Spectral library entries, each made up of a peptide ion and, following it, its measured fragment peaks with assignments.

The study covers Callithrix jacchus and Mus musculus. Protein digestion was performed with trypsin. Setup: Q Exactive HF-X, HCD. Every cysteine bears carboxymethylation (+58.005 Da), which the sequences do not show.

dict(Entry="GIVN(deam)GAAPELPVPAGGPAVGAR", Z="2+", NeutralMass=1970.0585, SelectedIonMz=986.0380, peak_list=[(143.118,6,"a2"),(154.191,4),(154.303,3),(169.133,2,"internal PV-CO"),(171.112,6,"b2"),(175.119,3,"y1"),(197.128,4,"internal PV"),(200.103,3,"internal GAA"),(227.102,11,"internal PE"),(242.149,2),(244.093,6,"internal N(deam)GA"),(257.124,3),(268.166,3,"internal VPA"),(270.181,3,"b3"),(298.138,7,"internal APE"),(301.113,4),(303.176,6,"y3"),(304.216,6),(315.129,6,"internal N(deam)GAA"),(340.186,17,"internal PEL"),(342.213,6),(343.160,3,"internal VN(deam)GA"),(354.140,4),(367.232,2),(369.176,3,"internal AAPE"),(370.207,5),(372.150,10),(385.205,4,"b4"),(396.185,2),(411.221,9,"internal APEL"),(414.193,7),(426.199,3),(453.205,4),(457.239,6),(467.219,4),(468.242,6),(471.218,7),(482.256,5),(485.229,16),(495.256,3,"b6-H2O"),(508.309,2),(510.294,3),(513.267,6,"b6"),(536.306,6,"internal PELPV"),(538.297,2),(539.282,7),(556.307,11,"a7"),(566.291,7,"b7-H2O"),(570.332,3,"y6"),(581.332,3,"y13 2+"),(584.302,10,"b7"),(627.352,3,"y7"),(684.380,5,"y8"),(852.466,51,"y10"),(923.468,4,"b10"),(951.530,2,"y11"),(1048.587,77,"y12"),(1161.666,12,"y13"),(1290.685,3),(1387.764,100,"y15"),(1458.806,13,"y16"),(1529.843,2,"y17"),(1586.828,3),(1701.862,3,"y19")])
Probability correct: 99%

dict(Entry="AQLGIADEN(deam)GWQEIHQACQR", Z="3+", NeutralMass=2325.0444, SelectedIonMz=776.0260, peak_list=[(175.119,28,"y1"),(183.076,28,"b2-NH3"),(187.144,28),(200.103,78,"b2"),(215.138,20),(225.123,21),(227.066,14),(230.113,15),(235.109,13),(242.149,69,"internal GIA"),(243.156,12),(253.093,100),(258.151,12),(292.128,22),(294.180,14),(304.198,13),(313.187,13,"b3"),(319.058,17),(352.160,46),(384.186,18),(405.216,18),(464.190,12,"y3"),(535.217,32),(554.261,15),(654.302,22),(663.286,27,"y5"),(676.343,25),(707.321,16,"y11 2+"),(726.315,14),(733.347,18),(758.869,14),(790.358,15),(800.343,49,"y6"),(807.895,14),(808.408,13),(838.394,15),(839.398,15),(840.400,22),(864.940,19),(873.459,13),(896.438,13),(896.939,24),(913.427,18,"b9"),(922.387,21,"y15 2+"),(967.441,25),(985.533,12),(1000.411,12),(1007.435,18,"y17 2+"),(1010.001,15),(1010.502,59),(1035.520,24),(1036.523,58),(1041.999,15),(1042.495,70),(1068.481,30),(1071.583,15),(1129.452,15),(1149.598,15),(1170.534,20,"y9"),(1200.486,56),(1253.520,12),(1299.556,31),(1336.681,12),(1413.632,12,"b13")])
Probability correct: 95%

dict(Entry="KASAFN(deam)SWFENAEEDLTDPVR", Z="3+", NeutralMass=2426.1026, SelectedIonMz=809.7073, peak_list=[(169.133,7,"internal PV-CO"),(171.149,9),(173.128,9),(175.119,28,"y1"),(185.128,7),(186.087,9,"internal NA"),(187.144,8,"internal LT-CO"),(197.128,8,"internal PV"),(200.139,9,"b2"),(201.086,8,"internal AE"),(201.123,23,"internal DL-CO"),(215.138,23,"internal LT"),(217.081,8,"internal TD"),(226.081,7,"internal EN-H2O"),(228.134,7),(229.117,11,"internal DL"),(230.114,7,"internal ASA"),(241.080,7),(242.150,10),(243.133,27),(244.092,9,"internal EN"),(277.118,8,"internal FE"),(288.202,8),(304.171,7),(304.217,15),(312.154,7,"internal DPV"),(320.123,34),(324.191,8),(342.202,14),(371.239,100,"y3"),(433.206,9),(486.265,21,"y4"),(505.271,11,"b5"),(530.227,7),(548.231,15),(587.316,37,"y5"),(620.299,11,"b6"),(651.308,7),(700.402,23,"y6"),(701.391,8),(707.331,10,"b7"),(815.422,42,"y7"),(848.425,8),(853.407,10),(877.552,7),(893.413,23,"b8"),(944.467,42,"y8"),(975.491,10),(1023.490,7),(1040.481,17,"b9"),(1041.466,8),(1055.492,10,"y9-H2O"),(1062.631,14),(1073.510,33,"y9"),(1077.544,13),(1078.526,9),(1089.546,11),(1144.547,16,"y10"),(1145.530,7),(1169.521,14,"b10"),(1177.654,25),(1258.591,11,"y11"),(1276.713,16),(1284.555,7)])
Probability correct: 98%